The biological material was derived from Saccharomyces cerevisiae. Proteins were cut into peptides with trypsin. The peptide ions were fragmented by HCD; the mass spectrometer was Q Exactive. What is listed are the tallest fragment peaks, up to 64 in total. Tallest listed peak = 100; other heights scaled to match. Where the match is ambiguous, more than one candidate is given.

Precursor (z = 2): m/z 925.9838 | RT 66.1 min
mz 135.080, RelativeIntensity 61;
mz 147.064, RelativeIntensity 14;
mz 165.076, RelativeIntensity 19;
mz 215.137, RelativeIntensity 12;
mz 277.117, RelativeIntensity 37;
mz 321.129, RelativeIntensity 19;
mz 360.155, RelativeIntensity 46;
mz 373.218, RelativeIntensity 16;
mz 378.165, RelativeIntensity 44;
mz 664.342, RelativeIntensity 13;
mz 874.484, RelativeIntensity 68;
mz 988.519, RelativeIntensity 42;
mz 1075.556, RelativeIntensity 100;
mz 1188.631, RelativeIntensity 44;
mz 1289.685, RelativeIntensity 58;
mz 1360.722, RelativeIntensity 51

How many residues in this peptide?
Length: 16 residues.

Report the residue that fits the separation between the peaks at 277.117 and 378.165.
Gap 101.048: threonine (T), residue mass 101.048.

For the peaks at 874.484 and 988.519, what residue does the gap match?
The gap comes to 114.035. The residue that fits is asparagine (N), residue mass 114.043.

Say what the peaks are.
y3 = 373.218 | y5 = 664.342 | y7 = 874.484 | y8 = 988.519 | y9 = 1075.556 | y10 = 1188.631 | y11 = 1289.685 | y12 = 1360.722 | b2 = 277.117 | b3 = 378.165 | b3-H2O = 360.155 | internal TL = 215.137

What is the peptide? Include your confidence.
FETLATLSNPLQYTPR (0.99)